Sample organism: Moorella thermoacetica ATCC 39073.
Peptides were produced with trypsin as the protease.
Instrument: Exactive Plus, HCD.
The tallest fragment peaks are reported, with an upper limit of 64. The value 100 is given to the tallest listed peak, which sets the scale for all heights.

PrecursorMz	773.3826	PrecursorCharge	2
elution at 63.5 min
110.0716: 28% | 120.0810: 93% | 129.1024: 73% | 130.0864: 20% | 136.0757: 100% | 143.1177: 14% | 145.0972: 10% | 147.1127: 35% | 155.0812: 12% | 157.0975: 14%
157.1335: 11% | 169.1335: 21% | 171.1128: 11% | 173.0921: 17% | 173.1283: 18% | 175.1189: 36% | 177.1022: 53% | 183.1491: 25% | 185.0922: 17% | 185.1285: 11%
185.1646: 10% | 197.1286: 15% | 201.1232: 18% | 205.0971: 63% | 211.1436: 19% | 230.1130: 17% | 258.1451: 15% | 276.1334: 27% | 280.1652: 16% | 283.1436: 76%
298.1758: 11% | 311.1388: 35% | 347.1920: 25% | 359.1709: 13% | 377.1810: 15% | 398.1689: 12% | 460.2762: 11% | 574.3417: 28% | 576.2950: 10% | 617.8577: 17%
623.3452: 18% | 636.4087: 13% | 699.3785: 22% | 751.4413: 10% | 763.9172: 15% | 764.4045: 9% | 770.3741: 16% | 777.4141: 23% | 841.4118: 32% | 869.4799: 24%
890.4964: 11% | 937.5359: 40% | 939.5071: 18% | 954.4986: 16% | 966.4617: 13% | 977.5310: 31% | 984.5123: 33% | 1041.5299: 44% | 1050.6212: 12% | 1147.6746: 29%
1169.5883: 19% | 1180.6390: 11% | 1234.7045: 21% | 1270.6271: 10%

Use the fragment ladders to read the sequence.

Precursor m/z 773.3826 at 2+ works out to 1544.751 Da neutral mass.

y ladder, starting at 19.018 for water plus a proton, read from the C-terminus:
y1 147.1127: +128.0949 = K
y3 347.1920: +200.0793 = possibly A + E (order not shown)
y4 460.2762: +113.0842 = L/I
y5 623.3452: +163.0690 = Y
y6 770.3741: +147.0289 = M(+15.99)
y7 841.4118: +71.0377 = A
y8 954.4986: +113.0868 = L/I
y9 1041.5299: +87.0313 = S
y10 1169.5883: +128.0584 = Q
The gap from the last y ion to the whole peptide (MH+) is 376.17, which corresponds to a gap of unknown composition

Take a proton (1.007) as the start and read the b series from the N-terminus:
b2 205.0971: +204.0898 = possibly F + G (order not shown)
b3 276.1334: +71.0363 = A
b4 377.1810: +101.0476 = T

From these steps alone: (204.0898 Da)ATQSLAM[Oxidation]YL(200.0793 Da)K. L = Leu or Ile.

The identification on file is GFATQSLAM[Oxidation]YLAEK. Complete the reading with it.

204.0898 Da is GF, whose residues add up to 204.090.
200.0793 Da is AE, whose residues add up to 200.080.
The peptide's calculated mass is 1544.754 Da.

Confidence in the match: 99%
Peak assignments:
136.0757  imm(Y)
120.0810  imm(F)
129.1024  y1-H2O
205.0971  b2
177.1022  a2
1041.5299  y9
147.1127  y1
841.4118  y7
977.5310  y9-CH4SO
276.1334  b3
347.1920  y3
777.4141  y7-CH4SO
130.0864  y1-NH3
1169.5883  y10
173.1283  SL-CO internal
201.1232  SL internal
623.3452  y5
230.1130  TQ internal
173.0921  AT internal
954.4986  y8
770.3741  y6
258.1451  y2-H2O
377.1810  b4
359.1709  b4-H2O
155.0812  AT-H2O internal
157.1335  LA-CO internal
460.2762  y4
890.4964  y8-CH4SO
185.1285  LA internal
576.2950  y10-H2O 2+
145.0972  AT-CO internal
Probable second peptide in the scan: GLYHVLQGAISPVDGIGPEQLR [z=3] - b2 171.1128, y1 175.1189, y6 699.3785, y8 869.4799, b9 939.5071, y9 984.5123, y11 1180.6390